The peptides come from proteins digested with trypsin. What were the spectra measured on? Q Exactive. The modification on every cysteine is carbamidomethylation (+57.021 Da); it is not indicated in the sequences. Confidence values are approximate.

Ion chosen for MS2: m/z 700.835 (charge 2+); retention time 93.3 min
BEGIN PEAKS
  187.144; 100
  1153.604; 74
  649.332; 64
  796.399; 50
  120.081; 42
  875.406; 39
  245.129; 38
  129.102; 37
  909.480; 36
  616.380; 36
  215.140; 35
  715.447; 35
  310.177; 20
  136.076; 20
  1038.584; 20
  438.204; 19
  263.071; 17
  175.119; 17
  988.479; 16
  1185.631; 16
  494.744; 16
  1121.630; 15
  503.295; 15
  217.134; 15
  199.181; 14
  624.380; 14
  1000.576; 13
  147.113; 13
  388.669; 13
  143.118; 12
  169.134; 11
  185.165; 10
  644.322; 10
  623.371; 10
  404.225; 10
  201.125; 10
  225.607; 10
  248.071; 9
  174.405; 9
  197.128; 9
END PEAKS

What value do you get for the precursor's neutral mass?
1399.655 Da. Working: subtract the proton mass 1.00728 from the m/z, then multiply by 2.

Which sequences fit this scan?
SCPFLFPFETR, very strong

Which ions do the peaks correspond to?
y1 175.12; y5 649.33; y6 796.40; y7 909.48; y9 1153.60; b2 248.07; Imm-F 120.08
Likely also present: VHTDHGEVILADVVLVATGR, 3+, precursor 701.05. Ions: y4 404.23; y5 503.30; y6 616.38; y7 715.45; b8 875.41; y10 1000.58